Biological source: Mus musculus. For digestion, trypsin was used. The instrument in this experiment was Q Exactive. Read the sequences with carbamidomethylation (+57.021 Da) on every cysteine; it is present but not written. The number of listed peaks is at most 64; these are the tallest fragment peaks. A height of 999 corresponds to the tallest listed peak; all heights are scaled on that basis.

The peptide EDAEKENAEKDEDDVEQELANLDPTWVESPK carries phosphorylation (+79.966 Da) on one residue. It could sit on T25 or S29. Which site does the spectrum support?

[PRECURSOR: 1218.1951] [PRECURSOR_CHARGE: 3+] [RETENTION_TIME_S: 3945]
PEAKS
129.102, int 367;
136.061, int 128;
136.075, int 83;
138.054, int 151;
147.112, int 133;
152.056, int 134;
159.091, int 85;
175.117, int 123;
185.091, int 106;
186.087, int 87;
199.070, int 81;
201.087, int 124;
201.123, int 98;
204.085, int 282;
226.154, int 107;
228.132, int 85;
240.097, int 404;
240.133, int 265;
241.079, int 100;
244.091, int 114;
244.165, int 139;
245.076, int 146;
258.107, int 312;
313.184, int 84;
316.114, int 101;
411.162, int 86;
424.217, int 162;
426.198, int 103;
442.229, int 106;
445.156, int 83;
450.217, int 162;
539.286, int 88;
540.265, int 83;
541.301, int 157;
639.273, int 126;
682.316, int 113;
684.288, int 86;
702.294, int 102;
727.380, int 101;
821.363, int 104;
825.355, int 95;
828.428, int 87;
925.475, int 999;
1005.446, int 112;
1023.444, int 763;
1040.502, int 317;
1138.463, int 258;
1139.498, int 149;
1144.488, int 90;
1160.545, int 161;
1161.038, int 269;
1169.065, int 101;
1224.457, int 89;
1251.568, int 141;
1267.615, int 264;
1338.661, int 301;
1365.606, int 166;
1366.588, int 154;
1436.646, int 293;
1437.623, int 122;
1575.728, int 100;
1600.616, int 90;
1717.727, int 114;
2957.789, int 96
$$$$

The residue carrying it is S29: EDAEKENAEKDEDDVEQELANLDPTWVES[Phospho]PK. Ion evidence (y3 at 411.162, y5 at 639.273 and y6 at 825.355) fits S29, not T25.

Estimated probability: 99%
Fragment matches: 925.475 y8-H3PO4, 1023.444 y8, 240.097 int. EQ-H2O, 129.102 y1-H2O, 1040.502 y9-H3PO4, 258.107 int. EQ, 1338.661 y12-H3PO4, 1436.646 y12, 1267.615 y11-H3PO4, 1365.606 y11, 541.301 y5-H3PO4, 245.076 b2, 1251.568 y10, 244.165 y2, 147.112 y1, 639.273 y5, 201.087 int. AE, 244.091 int. EN, 1005.446 y8-H2O, 226.154 y2-H2O, 442.229 y4-H3PO4, 702.294 b6, 316.114 b3, 727.380 y6-H3PO4, 825.355 y6, 1144.488 b20 2+, 1600.616 b14-H2O, 828.428 y7-H3PO4, 186.087 int. NA, 411.162 y3, 684.288 b6-H2O, 159.091 immonium W, 228.132 int. NL, 313.184 y3-H3PO4, 445.156 b4